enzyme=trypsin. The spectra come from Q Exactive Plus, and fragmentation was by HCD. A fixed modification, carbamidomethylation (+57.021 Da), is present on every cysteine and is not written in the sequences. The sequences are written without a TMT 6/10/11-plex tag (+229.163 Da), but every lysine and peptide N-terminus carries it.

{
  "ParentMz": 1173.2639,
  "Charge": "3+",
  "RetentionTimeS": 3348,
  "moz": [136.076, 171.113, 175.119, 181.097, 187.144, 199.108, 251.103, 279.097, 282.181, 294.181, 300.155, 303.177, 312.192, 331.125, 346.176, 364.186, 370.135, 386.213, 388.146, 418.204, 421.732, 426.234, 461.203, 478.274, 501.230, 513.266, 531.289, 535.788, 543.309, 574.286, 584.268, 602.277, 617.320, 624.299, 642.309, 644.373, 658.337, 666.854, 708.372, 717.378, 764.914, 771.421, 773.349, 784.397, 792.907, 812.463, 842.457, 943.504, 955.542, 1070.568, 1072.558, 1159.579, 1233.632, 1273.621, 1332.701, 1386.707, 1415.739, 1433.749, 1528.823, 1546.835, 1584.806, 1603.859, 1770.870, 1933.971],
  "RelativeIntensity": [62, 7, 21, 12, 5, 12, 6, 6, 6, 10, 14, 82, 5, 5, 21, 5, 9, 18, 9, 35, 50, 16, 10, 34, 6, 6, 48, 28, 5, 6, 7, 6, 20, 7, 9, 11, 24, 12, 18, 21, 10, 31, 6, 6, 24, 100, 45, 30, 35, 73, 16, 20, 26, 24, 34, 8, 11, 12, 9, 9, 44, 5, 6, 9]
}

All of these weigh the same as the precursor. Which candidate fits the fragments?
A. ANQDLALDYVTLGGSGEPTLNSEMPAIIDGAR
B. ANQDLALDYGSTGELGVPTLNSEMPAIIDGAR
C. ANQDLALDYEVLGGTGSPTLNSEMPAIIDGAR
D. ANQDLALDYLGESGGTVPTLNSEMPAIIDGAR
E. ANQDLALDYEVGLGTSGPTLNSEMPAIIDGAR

Answer: A
b and y ions matched in the spectrum: 25 for A, 21 for B, 21 for C, 21 for D and 21 for E.

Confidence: 0.99
Peak labels: 136.076 -> Imm-Y, 171.113 -> internal LG, 175.119 -> y1, 181.097 -> internal PT-H2O, 199.108 -> internal PT, 251.103 -> internal DY-CO, 279.097 -> internal DY, 282.181 -> internal PAI, 294.181 -> internal PTL-H2O, 300.155 -> internal DLA, 303.177 -> y3, 312.192 -> internal PTL, 331.125 -> internal NSE, 346.176 -> internal YVT-H2O, 364.186 -> internal YVT, 418.204 -> y4, 426.234 -> internal PTLN, 513.266 -> internal PTLNS, 531.289 -> y5, 543.309 -> b3, 642.309 -> internal PTLNSE, 644.373 -> y6, 658.337 -> b4, 771.421 -> b5, 784.397 -> y15-NH3++, 792.907 -> y15++, 812.463 -> y8, 842.457 -> b6, 943.504 -> y9, 955.542 -> b7, 1070.568 -> b8, 1159.579 -> y11, 1233.632 -> b9, 1273.621 -> y12, 1332.701 -> b10, 1386.707 -> y13, 1415.739 -> b11-H2O, 1433.749 -> b11, 1528.823 -> b12-H2O, 1546.835 -> b12, 1584.806 -> y15, 1603.859 -> b13, 1770.870 -> y17, 1933.971 -> b17